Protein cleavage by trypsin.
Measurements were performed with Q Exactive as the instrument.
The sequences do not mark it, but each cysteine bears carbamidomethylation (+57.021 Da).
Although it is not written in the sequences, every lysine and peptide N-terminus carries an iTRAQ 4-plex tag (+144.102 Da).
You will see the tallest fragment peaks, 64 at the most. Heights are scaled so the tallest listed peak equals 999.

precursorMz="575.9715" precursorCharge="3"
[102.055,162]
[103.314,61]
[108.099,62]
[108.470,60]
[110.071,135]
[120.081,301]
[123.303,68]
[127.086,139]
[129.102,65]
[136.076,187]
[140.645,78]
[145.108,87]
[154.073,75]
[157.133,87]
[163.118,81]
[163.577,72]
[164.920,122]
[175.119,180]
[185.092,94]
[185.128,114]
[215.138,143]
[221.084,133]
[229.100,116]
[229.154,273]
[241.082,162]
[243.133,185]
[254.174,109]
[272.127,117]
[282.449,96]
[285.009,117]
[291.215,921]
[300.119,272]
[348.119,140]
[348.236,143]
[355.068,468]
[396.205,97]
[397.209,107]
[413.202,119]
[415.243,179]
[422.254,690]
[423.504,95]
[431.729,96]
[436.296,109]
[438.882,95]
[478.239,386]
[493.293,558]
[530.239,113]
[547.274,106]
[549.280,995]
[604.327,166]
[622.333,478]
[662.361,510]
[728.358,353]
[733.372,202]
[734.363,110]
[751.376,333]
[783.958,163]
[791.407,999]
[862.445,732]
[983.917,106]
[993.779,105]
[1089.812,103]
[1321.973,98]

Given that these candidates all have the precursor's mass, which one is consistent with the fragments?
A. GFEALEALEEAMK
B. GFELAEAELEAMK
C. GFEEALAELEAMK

GFEALEALEEAMK, choice A. b and y ions with a match: 10 for A, 8 for B and 7 for C.

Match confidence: very high
Annotated peaks:
immonium E 102.055
immonium F 120.081
tag ion 145.108
AL-CO internal 157.133
AL internal 185.128
LE-CO internal 215.138
LE internal 243.133
y1+ 291.215
y2+ 422.254
b3+ 478.239
y3+ 493.293
b4+ 549.280
y4-H2O+ 604.327
y4+ 622.333
b5+ 662.361
y5-H2O+ 733.372
y5+ 751.376
b6+ 791.407
b7+ 862.445